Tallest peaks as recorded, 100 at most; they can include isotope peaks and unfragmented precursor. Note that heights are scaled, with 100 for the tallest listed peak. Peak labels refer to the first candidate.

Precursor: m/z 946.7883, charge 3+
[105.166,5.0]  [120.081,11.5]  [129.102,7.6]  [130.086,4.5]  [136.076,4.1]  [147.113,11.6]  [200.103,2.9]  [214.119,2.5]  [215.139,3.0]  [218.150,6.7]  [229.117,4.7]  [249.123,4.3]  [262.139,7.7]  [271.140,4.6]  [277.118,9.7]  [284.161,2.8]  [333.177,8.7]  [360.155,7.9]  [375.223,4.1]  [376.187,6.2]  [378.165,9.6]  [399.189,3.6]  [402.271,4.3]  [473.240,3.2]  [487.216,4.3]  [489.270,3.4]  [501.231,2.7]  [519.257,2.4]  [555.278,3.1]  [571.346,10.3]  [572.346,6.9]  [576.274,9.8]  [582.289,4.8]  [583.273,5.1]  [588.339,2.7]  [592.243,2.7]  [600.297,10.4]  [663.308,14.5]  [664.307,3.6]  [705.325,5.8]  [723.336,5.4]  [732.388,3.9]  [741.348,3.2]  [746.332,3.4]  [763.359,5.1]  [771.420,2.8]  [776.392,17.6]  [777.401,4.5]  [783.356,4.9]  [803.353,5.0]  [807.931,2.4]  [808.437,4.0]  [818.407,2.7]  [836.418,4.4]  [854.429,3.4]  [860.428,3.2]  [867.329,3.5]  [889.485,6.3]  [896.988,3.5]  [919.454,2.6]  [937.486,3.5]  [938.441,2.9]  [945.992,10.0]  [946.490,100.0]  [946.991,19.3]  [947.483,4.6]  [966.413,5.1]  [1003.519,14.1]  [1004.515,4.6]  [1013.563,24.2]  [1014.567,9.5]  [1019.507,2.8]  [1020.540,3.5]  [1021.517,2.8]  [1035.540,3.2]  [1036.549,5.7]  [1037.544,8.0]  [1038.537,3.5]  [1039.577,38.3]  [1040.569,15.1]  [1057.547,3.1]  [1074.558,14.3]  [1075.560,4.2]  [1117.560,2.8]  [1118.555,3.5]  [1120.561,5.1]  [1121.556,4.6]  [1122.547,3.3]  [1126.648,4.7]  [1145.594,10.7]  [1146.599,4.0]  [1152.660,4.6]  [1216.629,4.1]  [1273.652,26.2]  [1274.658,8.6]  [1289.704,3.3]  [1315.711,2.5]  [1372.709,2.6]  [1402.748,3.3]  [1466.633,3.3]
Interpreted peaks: 147.113 y1; 262.139 y2; 333.177 y3; 519.257 y4; 576.274 y5; 663.308 y6; 776.392 y7; 889.485 y8; 1003.519 y9; 1074.558 y10; 1145.594 y11; 1216.629 y12; 1273.652 y13; 1372.709 y14; 229.117 b2; 501.231 b5; 600.297 b6; 763.359 b7; 1466.633 b14; 129.102 y1-H2O; 130.086 y1-NH3; 582.289 b6-H2O; 583.273 b6-NH3; 746.332 b7-NH3; 803.353 b8-NH3; 200.103 GAA internal; 214.119 AAA internal; 271.140 NGV internal; 136.076 Y immonium; 664.307 y6 iso1; 777.401 y7 iso1; 1004.515 y9 iso1; 1075.560 y10 iso1; 1146.599 y11 iso1; 1274.658 y13 iso1
Leading candidate: LDTNGVYGSTQSENVGAAANILSGWADK (secure, 99%)
Monoisotopic mass: 2837.3468 Da
Error: -1.3 ppm
Share of listed intensity explained: 35%
Bonds covered: 18 of 27
From protein: Uncharacterized protein (Mp_3g13570, A0AAF6B0F9)
Protein positions: 120-147
Species: Marchantia polymorpha
Measured neutral mass: 2837.343 Da
Stretches of unproven order: L1-D2, T3-G5, G8-N14
Likely interfering peptide: FETLSYLPPLSQDALAK [z=2] - 218.150 y2; 277.118 b2; 378.165 b3; 402.271 y4; 732.388 y7; 741.348 b6; 854.429 b7; 1039.577 y10; 1152.660 y11; 1402.748 y13

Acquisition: Sample origin: Marchantia polymorpha. The sample: run type: fraction series; material: thallus with rhizoids; pooled conditions: Tak-1, Tak-2, Mpfer-1, Mpmri-1; extract: strong cation exchange fractionation; fraction: SCX fraction 5. The proteins underwent trypsin digestion. These are HCD spectra acquired on Q Exactive Plus.